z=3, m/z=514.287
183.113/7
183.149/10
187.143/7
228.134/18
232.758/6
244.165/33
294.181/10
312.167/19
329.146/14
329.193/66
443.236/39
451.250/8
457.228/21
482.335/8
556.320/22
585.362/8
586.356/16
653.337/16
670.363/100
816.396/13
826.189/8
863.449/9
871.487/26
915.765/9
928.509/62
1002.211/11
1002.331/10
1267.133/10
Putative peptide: TKELLNTANLNPGR
ID confidence: strong, 90%
Could also be: none in contention
PTMs: none
Molecular formula: C65H113N21O22
Calculated monoisotopic mass: 1539.8369 Da
Intensity explained: 54%
Backbone bonds with an ion: 5 of 13
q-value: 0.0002
Protein match: Outer membrane protein assembly factor BamA (CT0266, Q8KFQ6)
Protein positions: 147-160
Species: Chlorobaculum tepidum
Neutral mass: 1539.839 Da
Peak labels:
329.19: y3
443.24: y4
556.32: y5
670.36: y6
585.36: b5
871.49: b8
312.17: y3-NH3
653.34: y6-NH3
228.13: internal LN

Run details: The biological source of the sample is Chlorobaculum tepidum TLS. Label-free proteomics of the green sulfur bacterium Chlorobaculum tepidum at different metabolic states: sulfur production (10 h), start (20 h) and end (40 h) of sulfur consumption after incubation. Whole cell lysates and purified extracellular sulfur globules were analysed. Recorded for this sample: material: whole cell lysate; time: 20 hours post incubation. The proteins were cleaved with trypsin. Note that fragmentation was by HCD.